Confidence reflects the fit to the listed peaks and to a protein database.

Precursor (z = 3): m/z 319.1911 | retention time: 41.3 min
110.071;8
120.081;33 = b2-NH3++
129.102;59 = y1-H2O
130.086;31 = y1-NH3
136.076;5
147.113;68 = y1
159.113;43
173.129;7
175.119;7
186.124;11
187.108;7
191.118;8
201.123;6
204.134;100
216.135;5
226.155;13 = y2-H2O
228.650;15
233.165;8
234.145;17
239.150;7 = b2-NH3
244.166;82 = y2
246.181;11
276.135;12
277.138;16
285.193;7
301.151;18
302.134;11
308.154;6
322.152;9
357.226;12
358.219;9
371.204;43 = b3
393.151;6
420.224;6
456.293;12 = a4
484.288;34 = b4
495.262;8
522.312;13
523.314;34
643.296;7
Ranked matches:
1. VRDLLDPK 0.98
Modifications: none | Formula: C42H74N12O13 | Theoretical neutral mass: 954.5498 Da | Matched intensity: 47% | Cleavages seen: 4 of 7 | Neutral mass: 954.551 Da | Stretches of unproven order: V1-D3, L5-D6

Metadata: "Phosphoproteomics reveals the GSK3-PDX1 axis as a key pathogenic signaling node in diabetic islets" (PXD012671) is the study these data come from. Species in the dataset: Homo sapiens and Mus musculus. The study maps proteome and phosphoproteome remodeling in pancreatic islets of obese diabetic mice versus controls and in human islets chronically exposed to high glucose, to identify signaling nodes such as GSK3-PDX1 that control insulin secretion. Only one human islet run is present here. Cleaved with trypsin. Setup: Q Exactive, HCD.